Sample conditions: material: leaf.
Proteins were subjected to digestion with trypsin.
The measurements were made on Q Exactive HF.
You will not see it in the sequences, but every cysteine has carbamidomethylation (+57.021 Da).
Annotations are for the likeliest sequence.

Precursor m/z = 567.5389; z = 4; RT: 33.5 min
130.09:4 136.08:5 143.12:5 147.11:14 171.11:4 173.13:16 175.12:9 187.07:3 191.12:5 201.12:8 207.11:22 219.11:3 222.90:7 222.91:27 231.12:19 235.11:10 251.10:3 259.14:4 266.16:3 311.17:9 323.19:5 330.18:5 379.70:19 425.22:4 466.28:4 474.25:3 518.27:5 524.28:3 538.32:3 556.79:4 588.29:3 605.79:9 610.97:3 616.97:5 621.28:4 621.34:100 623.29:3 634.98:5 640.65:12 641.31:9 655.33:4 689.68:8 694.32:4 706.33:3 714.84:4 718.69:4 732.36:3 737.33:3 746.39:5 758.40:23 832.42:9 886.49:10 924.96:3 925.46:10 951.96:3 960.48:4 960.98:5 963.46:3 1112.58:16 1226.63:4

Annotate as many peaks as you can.
175.12	y1 +R
425.22	y3 +SY
524.28	y4 +V
621.34	y5 +P
311.17	y5(2+)
758.40	y6 +H
379.70	y6(2+)
886.49	y7 +K
1112.58	y9 +PE
556.79	y9(2+)
1226.63	y10 +N
746.39	y12(2+) +HK
832.42	y14(2+) +GD
924.96	y16(2+) +GQ
616.97	y16(3+)
960.48	y17(2+) +A
640.65	y17(3+)
689.68	y18(3+) +F
718.69	y19(3+) +S
201.12	b2 +LS
951.96	y17-NH3(2+)
330.18	b3-H2O
173.13	a2
191.12	int FA-CO
207.11	int SF-CO
219.11	int FA
235.11	int SF
251.10	int SY
266.16	int HK
136.08	immonium Y
960.98	y17(2+) isotope

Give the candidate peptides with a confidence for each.
#1 LSFAGQGDHKNPEKHPVSYR (very strong, 99%)

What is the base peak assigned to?
The peak at m/z 621.34 belongs to y5, i.e. the last 5 residues (PVSYR), charge 1+.

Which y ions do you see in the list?
y1, y3, y4, y5, y6, y7, y9, y10, y12, y14, y16, y17, y18 and y19.

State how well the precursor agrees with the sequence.
Calc. m/z 567.5384, error +1.0 ppm.

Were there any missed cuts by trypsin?
2 found, after K10 and K14.